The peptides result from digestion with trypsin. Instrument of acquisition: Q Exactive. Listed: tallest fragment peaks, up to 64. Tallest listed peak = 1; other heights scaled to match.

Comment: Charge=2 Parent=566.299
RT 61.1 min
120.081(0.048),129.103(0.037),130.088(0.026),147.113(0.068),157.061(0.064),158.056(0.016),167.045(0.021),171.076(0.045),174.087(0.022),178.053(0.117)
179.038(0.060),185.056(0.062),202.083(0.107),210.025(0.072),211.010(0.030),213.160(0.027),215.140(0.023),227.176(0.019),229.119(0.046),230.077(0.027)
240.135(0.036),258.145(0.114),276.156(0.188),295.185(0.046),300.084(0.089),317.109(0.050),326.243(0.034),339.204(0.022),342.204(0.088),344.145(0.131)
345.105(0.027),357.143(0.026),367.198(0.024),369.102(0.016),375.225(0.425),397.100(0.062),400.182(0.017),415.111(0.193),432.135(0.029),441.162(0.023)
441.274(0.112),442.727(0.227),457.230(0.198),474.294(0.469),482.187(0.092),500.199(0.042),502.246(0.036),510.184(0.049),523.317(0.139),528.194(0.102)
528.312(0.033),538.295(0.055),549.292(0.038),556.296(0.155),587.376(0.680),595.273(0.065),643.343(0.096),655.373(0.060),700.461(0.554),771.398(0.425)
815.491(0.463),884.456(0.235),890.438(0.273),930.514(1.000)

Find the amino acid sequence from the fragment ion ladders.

Precursor m/z 566.299, charge 2+, neutral mass 1130.583 Da.

y series, read from the C-terminus, beginning at water plus a proton (19.018):
y1 147.113: +128.095 = K
y2 276.156: +129.043 = E
y3 375.225: +99.069 = V
y4 474.294: +99.069 = V
y5 587.376: +113.082 = L/I
y6 700.461: +113.085 = L/I
y7 815.491: +115.030 = D
y8 930.514: +115.023 = D
Delta mass, final y ion to intact peptide (MH+): 201.08 = a gap that could be N + S

b-ion ladder, read starting at the N-terminus, from a single proton (1.007):
b2 202.083: +201.076 = a gap that could be N + S
b3 317.109: +115.026 = D
b4 432.135: +115.026 = D

Reading, N- to C-terminus: <201.076>DDLLVVEK (unresolved stretches are given as masses). Each L may be isoleucine.

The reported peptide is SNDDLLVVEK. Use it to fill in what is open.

SN accounts for the 201.076 gap (calc. 201.075).
Peptide mass: 1130.582 Da (calculated).

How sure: 99%
Fragment annotation: y1-H2O = 129.10, y1-NH3 = 130.09, y1 = 147.11, a2 = 174.09, b2-NH3 = 185.06, b2 = 202.08, int LV = 213.16, int LL = 227.18, int DL = 229.12, int ND = 230.08, y2-H2O = 258.15, y2 = 276.16, b3-NH3 = 300.08, b3 = 317.11, int LLV = 326.24, int DLL = 342.20, int DDL = 344.15, int NDD = 345.11, y3 = 375.23, b4-NH3 = 415.11, b4 = 432.14, int DLLV = 441.27, int DDLL = 457.23, y4 = 474.29, b5-NH3 = 528.19, y5 = 587.38, y6 = 700.46, y7 = 815.49, y8 = 930.51